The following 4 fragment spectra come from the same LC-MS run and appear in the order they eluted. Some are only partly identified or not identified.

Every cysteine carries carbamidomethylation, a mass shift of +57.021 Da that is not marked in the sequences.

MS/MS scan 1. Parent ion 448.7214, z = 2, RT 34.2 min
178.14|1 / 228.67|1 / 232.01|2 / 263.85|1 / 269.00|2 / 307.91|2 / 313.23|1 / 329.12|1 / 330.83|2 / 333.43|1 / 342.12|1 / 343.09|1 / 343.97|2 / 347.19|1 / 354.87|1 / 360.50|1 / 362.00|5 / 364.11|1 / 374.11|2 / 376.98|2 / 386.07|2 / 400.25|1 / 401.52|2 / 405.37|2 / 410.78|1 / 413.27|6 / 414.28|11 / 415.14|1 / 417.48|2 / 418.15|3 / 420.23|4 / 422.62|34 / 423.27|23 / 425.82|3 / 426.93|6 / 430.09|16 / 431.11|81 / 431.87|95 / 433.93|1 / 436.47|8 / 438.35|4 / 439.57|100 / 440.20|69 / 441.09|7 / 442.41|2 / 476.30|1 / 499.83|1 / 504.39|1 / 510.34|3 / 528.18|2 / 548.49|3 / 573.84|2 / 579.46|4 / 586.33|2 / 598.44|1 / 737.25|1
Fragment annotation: none made
Proposed sequence: no reliable match

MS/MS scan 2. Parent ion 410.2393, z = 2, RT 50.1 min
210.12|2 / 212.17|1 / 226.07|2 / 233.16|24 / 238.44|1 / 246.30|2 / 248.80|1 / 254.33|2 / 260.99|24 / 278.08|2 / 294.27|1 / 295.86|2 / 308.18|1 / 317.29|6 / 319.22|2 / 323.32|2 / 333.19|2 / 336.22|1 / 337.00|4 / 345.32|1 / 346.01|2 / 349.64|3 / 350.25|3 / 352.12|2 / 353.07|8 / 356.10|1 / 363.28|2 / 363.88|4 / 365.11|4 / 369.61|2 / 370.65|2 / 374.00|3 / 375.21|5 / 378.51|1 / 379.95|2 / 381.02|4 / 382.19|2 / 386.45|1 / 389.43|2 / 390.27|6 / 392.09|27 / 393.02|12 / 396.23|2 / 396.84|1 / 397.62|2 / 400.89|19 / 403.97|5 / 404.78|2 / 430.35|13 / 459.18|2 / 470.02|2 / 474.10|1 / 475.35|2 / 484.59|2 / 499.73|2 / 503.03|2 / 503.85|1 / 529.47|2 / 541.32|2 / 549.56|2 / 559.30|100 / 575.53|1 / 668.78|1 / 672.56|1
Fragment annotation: {"y2 +AR": 246.30, "y3 +A": 317.29, "y4 +I": 430.35, "y5 +E": 559.30, "b2 +FI": 260.99, "b3 +E": 390.27, "y5-H2O": 541.32, "a2": 233.16}
Proposed sequence: FIEIAAR
Match probability: 0.75
Next best: another sequence or form [0.25]

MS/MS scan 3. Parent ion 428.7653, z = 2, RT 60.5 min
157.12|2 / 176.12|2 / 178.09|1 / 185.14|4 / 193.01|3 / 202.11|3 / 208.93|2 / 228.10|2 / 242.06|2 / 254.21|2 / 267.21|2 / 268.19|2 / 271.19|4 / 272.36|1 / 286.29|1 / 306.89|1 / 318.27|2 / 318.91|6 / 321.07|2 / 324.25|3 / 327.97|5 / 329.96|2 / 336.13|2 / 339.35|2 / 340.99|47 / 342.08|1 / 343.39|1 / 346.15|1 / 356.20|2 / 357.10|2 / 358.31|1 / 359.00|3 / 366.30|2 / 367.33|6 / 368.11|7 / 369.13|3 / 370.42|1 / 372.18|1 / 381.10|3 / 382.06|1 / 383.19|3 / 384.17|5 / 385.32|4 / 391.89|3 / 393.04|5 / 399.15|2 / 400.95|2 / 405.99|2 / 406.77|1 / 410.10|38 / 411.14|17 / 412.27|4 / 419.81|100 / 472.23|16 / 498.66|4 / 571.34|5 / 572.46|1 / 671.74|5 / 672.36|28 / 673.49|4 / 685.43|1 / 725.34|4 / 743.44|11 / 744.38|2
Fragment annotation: {"y5": 672.36, "b2 +AL": 185.14, "b4 +RM": 472.23, "b3-NH3": 324.25, "precursor-H2O++": 419.81, "y5 13C": 673.49}
Proposed sequence: ALRMLPR
Match probability: 0.65
Next best: another sequence or form [0.35]

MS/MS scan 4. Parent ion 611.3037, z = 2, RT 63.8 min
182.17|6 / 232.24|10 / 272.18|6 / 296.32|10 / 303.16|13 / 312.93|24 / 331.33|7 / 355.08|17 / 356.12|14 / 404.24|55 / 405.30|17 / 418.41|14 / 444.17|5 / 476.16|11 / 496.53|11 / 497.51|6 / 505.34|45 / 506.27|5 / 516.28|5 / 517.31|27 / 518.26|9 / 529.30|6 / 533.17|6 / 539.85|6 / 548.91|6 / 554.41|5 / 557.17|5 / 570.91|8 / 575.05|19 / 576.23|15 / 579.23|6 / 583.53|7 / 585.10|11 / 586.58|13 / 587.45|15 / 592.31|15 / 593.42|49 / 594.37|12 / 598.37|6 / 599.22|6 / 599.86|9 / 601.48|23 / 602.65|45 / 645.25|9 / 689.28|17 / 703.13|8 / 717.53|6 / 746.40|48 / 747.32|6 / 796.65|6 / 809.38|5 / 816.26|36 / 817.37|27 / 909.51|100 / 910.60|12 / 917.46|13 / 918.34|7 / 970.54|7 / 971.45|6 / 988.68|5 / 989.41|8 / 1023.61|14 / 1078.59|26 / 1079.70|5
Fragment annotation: none made
Proposed sequence: not identified

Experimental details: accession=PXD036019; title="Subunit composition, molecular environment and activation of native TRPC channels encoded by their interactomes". Species in the dataset: Mus musculus and Rattus norvegicus. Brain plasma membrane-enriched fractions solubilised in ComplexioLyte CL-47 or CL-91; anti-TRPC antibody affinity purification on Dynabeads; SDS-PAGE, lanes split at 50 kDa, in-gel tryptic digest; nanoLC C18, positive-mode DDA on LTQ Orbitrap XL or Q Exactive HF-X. Enzymatic digestion was performed using trypsin. Expect fragment mass errors of up to 0.5 m/z.